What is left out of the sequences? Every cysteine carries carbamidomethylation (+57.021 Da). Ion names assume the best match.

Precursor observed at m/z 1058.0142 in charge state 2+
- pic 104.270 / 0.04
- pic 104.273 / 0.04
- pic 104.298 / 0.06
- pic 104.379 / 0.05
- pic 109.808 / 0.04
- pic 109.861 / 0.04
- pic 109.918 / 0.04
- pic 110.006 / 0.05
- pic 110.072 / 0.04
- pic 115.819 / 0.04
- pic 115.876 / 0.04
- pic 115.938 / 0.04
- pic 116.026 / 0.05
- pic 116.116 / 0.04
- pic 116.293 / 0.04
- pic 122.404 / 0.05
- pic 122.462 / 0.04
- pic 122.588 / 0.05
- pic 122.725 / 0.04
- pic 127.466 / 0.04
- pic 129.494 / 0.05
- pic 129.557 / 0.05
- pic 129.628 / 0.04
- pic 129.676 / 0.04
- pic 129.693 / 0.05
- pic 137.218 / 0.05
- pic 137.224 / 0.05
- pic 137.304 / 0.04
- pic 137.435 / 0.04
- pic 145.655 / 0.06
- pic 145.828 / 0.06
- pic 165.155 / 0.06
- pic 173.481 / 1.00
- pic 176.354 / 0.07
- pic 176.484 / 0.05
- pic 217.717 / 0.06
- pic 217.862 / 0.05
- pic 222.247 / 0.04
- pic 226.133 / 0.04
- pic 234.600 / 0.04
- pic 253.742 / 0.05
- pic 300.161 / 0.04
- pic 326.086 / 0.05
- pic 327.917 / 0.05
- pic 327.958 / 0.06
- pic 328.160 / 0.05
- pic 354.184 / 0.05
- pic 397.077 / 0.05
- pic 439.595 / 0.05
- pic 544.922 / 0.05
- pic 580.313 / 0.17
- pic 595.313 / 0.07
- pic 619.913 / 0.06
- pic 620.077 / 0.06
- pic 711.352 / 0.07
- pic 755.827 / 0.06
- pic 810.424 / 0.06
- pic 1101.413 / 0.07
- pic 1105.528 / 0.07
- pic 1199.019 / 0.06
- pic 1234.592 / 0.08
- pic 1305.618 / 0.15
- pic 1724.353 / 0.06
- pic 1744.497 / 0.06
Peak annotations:
580.313: b5
711.352: b6
810.424: b7
1105.528: y9
1234.592: y10
1305.618: y11
Call: (-17.03)-QVLQQMVAETLMQQEAER
ID confidence: 90%
PTMs: cyclisation to pyroglutamate on the N-terminus | Formula: C88H147N25O31S2 | Monoisotopic mass: 2114.0136 Da | Bonds covered: 5 of 17 | Neutral mass: 2114.014 Da

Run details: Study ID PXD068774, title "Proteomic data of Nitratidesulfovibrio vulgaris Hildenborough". organism=Nitratidesulfovibrio vulgaris str. Hildenborough. Proteolysis was carried out with trypsin. The instrument in this experiment was Orbitrap Fusion; ions were fragmented by HCD.